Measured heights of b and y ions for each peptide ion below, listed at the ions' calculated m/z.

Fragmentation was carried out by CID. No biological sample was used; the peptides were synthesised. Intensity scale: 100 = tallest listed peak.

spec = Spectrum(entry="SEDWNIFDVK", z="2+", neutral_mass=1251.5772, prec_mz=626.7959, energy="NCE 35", peaks={217.082: (18, "b2"), 246.181: (16, "y2"), 332.109: (17, "b3"), 361.208: (25, "y3"), 508.277: (65, "y4"), 518.188: (19, "b4"), 583.280: (2, "y9²⁺"), 621.361: (6, "y5"), 735.404: (52, "y6"), 745.315: (31, "b6"), 892.384: (13, "b7"), 921.483: (32, "y7"), 1007.411: (18, "b8"), 1036.510: (100, "y8"), 1106.479: (16, "b9")})

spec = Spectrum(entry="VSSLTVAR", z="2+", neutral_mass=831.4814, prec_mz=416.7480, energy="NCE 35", peaks={175.119: (9, "y1"), 187.108: (31, "b2"), 246.156: (4, "y2"), 274.140: (5, "b3"), 323.698: (4, "y6²⁺"), 345.224: (9, "y3"), 387.224: (6, "b4"), 446.272: (18, "y4"), 488.271: (5, "b5"), 559.356: (7, "y5"), 587.340: (2, "b6"), 646.388: (100, "y6"), 658.377: (2, "b7")})

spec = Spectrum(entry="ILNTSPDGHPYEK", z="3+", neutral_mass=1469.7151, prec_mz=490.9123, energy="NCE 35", peaks={227.175: (83, "b2"), 341.218: (8, "b3"), 365.680: (25, "y6²⁺"), 471.719: (50, "y8²⁺"), 515.235: (33, "y9²⁺"), 536.271: (17, "y4"), 565.759: (33, "y10²⁺"), 679.323: (100, "y12²⁺"), 942.432: (17, "y8")})

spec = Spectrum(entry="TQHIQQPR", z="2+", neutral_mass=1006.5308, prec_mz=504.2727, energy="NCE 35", peaks={175.119: (10, "y1"), 230.114: (10, "b2"), 240.632: (7, "b4²⁺"), 272.172: (14, "y2"), 304.661: (7, "b5²⁺"), 367.172: (17, "b3"), 368.690: (5, "b6²⁺"), 389.720: (100, "y6²⁺"), 400.230: (12, "y3"), 417.217: (7, "b7²⁺"), 480.257: (33, "b4"), 528.289: (29, "y4"), 608.315: (17, "b5"), 641.373: (26, "y5"), 736.374: (14, "b6"), 778.432: (43, "y6"), 833.426: (5, "b7")})

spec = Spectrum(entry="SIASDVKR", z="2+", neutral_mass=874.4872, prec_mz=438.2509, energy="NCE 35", peaks={175.119: (7, "y1"), 201.123: (29, "b2"), 259.158: (2, "y4²⁺"), 272.160: (8, "b3"), 303.214: (8, "y2"), 338.193: (78, "y6²⁺"), 359.193: (2, "b4"), 394.735: (10, "y7²⁺"), 402.282: (11, "y3"), 474.219: (12, "b5"), 517.309: (10, "y4"), 573.288: (2, "b6"), 604.341: (30, "y5"), 675.378: (100, "y6")})

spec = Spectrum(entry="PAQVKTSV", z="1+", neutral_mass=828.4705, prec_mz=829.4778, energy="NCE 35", peaks={297.156: (67, "b3"), 306.166: (1, "y3"), 396.224: (90, "b4"), 434.261: (36, "y4"), 524.319: (88, "b5"), 533.329: (29, "y5"), 625.367: (60, "b6"), 661.388: (10, "y6"), 712.399: (100, "b7"), 732.425: (5, "y7")})

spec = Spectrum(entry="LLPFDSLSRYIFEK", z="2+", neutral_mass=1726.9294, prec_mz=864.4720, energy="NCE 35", peaks={423.224: (5, "y3"), 536.308: (1, "y4"), 571.814: (2, "y9²⁺"), 629.327: (1, "y10²⁺"), 699.371: (2, "y5"), 751.388: (100, "y12²⁺"), 807.930: (5, "y13²⁺"), 855.472: (8, "y6"), 942.504: (3, "y7"), 1029.573: (2, "b9"), 1055.588: (1, "y8"), 1142.620: (8, "y9"), 1192.636: (2, "b10"), 1257.647: (2, "y10"), 1305.720: (9, "b11"), 1452.789: (4, "b12"), 1501.769: (4, "y12"), 1581.831: (3, "b13")})

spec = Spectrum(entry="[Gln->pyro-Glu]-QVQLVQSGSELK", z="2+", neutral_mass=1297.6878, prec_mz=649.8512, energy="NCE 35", peaks={260.197: (4, "y2"), 339.166: (25, "b3"), 389.239: (4, "y3"), 424.230: (7, "y8²⁺"), 452.250: (47, "b4"), 476.271: (10, "y4"), 533.293: (15, "y5"), 544.801: (11, "y10²⁺"), 551.319: (88, "b5"), 594.335: (2, "y11²⁺"), 620.325: (39, "y6"), 679.377: (5, "b6"), 748.384: (100, "y7"), 766.409: (12, "b7"), 823.431: (3, "b8"), 847.452: (31, "y8"), 910.463: (4, "b9"), 960.536: (8, "y9"), 1039.505: (4, "b10"), 1152.589: (16, "b11")})

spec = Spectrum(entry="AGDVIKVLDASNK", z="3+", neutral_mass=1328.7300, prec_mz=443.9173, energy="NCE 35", peaks={129.066: (4, "b2"), 244.093: (13, "b3"), 267.630: (3, "y5²⁺"), 324.172: (9, "y6²⁺"), 342.208: (3, "b7²⁺"), 343.161: (13, "b4"), 348.188: (5, "y3"), 373.706: (3, "y7²⁺"), 398.750: (7, "b8²⁺"), 419.225: (12, "y4"), 437.753: (3, "y8²⁺"), 456.245: (11, "b5"), 494.295: (50, "y9²⁺"), 534.252: (34, "y5"), 535.298: (10, "b11²⁺"), 543.830: (23, "y10²⁺"), 584.340: (3, "b6"), 592.320: (2, "b12²⁺"), 601.343: (100, "y11²⁺"), 629.854: (24, "y12²⁺"), 647.336: (6, "y6"), 683.409: (13, "b7"), 746.404: (4, "y7"), 796.493: (3, "b8")})

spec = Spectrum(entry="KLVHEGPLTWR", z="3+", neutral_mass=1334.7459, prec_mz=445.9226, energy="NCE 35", peaks={175.119: (5, "y1"), 231.627: (8, "y3²⁺"), 239.660: (6, "b4²⁺"), 242.186: (2, "b2"), 288.169: (2, "y4²⁺"), 304.182: (17, "b5²⁺"), 332.692: (33, "b6²⁺"), 336.695: (100, "y5²⁺"), 341.255: (4, "b3"), 361.198: (33, "y2"), 365.206: (24, "y6²⁺"), 381.219: (16, "b7²⁺"), 429.727: (35, "y7²⁺"), 437.761: (25, "b8²⁺"), 462.246: (92, "y3"), 478.314: (48, "b4"), 488.285: (7, "b9²⁺"), 498.257: (47, "y8²⁺"), 547.791: (58, "y9²⁺"), 575.330: (29, "y4"), 581.324: (2, "b10²⁺"), 604.333: (93, "y10²⁺"), 607.356: (10, "b5"), 664.378: (18, "b6"), 672.383: (40, "y5"), 729.404: (37, "y6"), 858.447: (13, "y7"), 995.506: (1, "y8")})

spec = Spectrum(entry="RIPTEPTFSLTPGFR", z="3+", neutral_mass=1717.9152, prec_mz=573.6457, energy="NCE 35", peaks={175.119: (2, "y1"), 238.634: (5, "y4²⁺"), 289.158: (3, "y5²⁺"), 322.187: (1, "y2"), 345.700: (2, "y6²⁺"), 347.698: (1, "b6²⁺"), 367.245: (1, "b3"), 379.209: (5, "y3"), 389.216: (5, "y7²⁺"), 398.222: (8, "b7²⁺"), 462.751: (46, "y8²⁺"), 468.293: (2, "b4"), 471.756: (21, "b8²⁺"), 476.262: (66, "y4"), 513.274: (1, "y9²⁺"), 515.272: (45, "b9²⁺"), 561.801: (100, "y10²⁺"), 577.309: (3, "y5"), 597.336: (18, "b5"), 622.338: (59, "b11²⁺"), 670.864: (3, "b12²⁺"), 690.393: (13, "y6"), 699.375: (2, "b13²⁺"), 725.372: (1, "y13²⁺"), 772.909: (4, "b14²⁺"), 777.425: (20, "y7"), 795.436: (11, "b7"), 924.494: (2, "y8"), 942.504: (5, "b8"), 1029.536: (3, "b9"), 1142.620: (1, "b10")})

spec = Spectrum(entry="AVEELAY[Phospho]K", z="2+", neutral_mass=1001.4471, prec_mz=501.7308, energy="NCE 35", peaks={147.113: (1, "y1"), 171.113: (28, "b2"), 300.155: (11, "b3"), 390.142: (30, "y2"), 416.678: (39, "y6²⁺"), 429.198: (18, "b4"), 461.180: (64, "y3"), 466.212: (7, "y7²⁺"), 542.282: (27, "b5"), 574.264: (32, "y4"), 613.319: (16, "b6"), 703.306: (34, "y5"), 832.349: (100, "y6"), 856.349: (6, "b7")})